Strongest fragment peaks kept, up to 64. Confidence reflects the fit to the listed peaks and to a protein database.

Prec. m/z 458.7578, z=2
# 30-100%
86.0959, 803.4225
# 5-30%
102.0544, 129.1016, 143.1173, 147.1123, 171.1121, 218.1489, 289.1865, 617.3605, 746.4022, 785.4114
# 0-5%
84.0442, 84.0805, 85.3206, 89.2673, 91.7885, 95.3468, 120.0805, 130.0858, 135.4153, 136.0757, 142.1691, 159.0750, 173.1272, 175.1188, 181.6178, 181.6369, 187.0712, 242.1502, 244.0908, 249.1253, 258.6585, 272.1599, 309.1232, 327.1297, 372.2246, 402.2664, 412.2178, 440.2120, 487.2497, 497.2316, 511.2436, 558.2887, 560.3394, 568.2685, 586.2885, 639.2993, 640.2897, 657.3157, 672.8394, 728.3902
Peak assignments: 147.1123 [y1 +K], 218.1489 [y2 +A], 289.1865 [y3 +A], 402.2664 [y4 +I], 560.3394 [y6 +TG], 617.3605 [y7 +G], 746.4022 [y8 +E], 803.4225 [y9 +G], 171.1121 [b2 +IG], 129.1016 [y1-H2O], 130.0858 [y1-NH3], 728.3902 [y8-H2O], 785.4114 [y9-H2O], 440.2120 [b5-H2O], 497.2316 [b6-H2O], 143.1173 [a2], 272.1599 [a3], 159.0750 [int(GT)], 187.0712 [int(GE)], 242.1502 [int(GIA)], 244.0908 [int(GEG)], 84.0442 [imm E-H2O], 84.0805 [imm K-NH3], 86.0959 [imm L/I], 102.0544 [imm E]
Best match: IGEGTGIAAK, probability 0.99
Elemental formula: C39H69N11O14 | Calculated monoisotopic mass: 915.5025 Da | Precursor mass error: -1.6 ppm | Cleavages seen: 8 of 9 | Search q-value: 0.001

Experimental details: The sample was prepared from Arabidopsis thaliana. Conditions of this sample: genotype: DCS2 overexpression (YFP tag); treatment: immunoprecipitation bait DCS2 (YFP tag). Digest: trypsin. Mass spectrometer: Orbitrap Fusion. Fragmentation method: HCD.